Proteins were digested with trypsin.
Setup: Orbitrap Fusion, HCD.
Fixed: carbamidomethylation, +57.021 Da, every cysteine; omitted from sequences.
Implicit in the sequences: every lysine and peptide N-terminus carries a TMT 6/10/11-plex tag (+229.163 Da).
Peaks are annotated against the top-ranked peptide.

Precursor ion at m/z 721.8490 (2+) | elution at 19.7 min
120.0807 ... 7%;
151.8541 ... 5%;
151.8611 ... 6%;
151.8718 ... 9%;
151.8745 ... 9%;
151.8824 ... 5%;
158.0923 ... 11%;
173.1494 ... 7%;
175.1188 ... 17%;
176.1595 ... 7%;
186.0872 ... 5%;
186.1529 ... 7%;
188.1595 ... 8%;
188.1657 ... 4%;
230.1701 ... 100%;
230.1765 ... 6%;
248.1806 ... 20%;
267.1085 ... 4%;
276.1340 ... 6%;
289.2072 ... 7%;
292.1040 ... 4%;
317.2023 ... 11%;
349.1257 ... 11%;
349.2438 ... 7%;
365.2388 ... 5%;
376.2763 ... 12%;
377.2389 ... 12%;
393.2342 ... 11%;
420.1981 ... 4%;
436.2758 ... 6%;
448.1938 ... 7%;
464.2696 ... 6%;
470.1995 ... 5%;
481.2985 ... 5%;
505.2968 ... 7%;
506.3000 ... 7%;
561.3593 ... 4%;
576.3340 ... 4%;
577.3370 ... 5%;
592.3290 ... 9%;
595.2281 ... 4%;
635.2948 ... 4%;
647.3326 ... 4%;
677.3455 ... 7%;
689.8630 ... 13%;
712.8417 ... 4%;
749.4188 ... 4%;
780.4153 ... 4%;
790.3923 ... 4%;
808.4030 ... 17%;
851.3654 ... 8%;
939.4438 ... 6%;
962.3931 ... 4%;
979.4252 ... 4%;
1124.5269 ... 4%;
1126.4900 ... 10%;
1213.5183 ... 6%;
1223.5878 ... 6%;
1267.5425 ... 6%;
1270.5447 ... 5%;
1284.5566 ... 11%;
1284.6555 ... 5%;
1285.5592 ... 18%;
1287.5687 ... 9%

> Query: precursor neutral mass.
Computed: 1441.683 Da. Method: (m/z − 1.00728) × 2.

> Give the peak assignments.
y1 +R 175.12 | y6 635.29 | y8 +ES 851.37 | y9 +Q 979.43 | y10 +F 1126.49 | b1 +S 317.20 | b2 +F 464.27 | b3 +Q 592.33 | b5 +ES 808.40 | b6 +M 939.44 | b8 +GQ 1124.53 | y1-NH3 158.09 | y9-NH3 962.39 | b5-H2O 790.39 | a1 289.21 | a2 436.28 | precursor-H2O^2 712.84 | F immonium 120.08 | whole tag 230.17

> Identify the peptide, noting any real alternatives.
SFQESMGQGSR
How sure: 99%

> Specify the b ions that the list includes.
b1, b2, b3, b5, b6 and b8.

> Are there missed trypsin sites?
Zero.

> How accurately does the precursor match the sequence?
Theory gives m/z 721.8484; the error is then +0.8 ppm.

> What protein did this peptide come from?
Prickle planar cell polarity protein 2 (Prickle2, A0ABK0LLG8), residues 734 to 744.